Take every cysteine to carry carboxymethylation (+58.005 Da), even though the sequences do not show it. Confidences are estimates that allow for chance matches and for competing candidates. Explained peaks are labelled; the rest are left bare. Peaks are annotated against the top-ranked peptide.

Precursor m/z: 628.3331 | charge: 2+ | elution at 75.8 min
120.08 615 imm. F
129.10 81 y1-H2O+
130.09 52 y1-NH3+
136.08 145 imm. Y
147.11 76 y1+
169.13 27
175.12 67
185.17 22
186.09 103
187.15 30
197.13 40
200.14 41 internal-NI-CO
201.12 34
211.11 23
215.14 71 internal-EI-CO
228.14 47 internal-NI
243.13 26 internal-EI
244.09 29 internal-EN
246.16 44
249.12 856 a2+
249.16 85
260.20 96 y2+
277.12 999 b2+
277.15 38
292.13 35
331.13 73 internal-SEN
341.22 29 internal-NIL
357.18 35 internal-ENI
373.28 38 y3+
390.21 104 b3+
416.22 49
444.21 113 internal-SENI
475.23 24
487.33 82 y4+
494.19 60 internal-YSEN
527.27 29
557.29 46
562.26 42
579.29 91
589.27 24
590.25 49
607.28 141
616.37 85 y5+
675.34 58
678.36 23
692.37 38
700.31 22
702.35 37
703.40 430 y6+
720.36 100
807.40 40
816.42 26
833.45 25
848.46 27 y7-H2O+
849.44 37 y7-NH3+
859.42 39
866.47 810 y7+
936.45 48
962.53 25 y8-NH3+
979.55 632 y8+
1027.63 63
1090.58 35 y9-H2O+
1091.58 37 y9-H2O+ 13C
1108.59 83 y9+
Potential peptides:
1) FEIYSENILK [confident]
Modified residues: none
Precursor error: +1.6 ppm
Intensity explained: 79%
Backbone bonds with an ion: 9 of 9
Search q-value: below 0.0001
Precursor neutral mass: 1254.652 Da
Residues the ladder does not order: none

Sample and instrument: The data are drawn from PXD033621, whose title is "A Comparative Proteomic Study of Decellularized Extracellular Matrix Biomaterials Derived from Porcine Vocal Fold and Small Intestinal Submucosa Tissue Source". Sample origin: Sus scrofa. Sample details: material: vocal fold; treatment: decellularized. Peptides were generated by digestion with trypsin. Instrument | Orbitrap Fusion.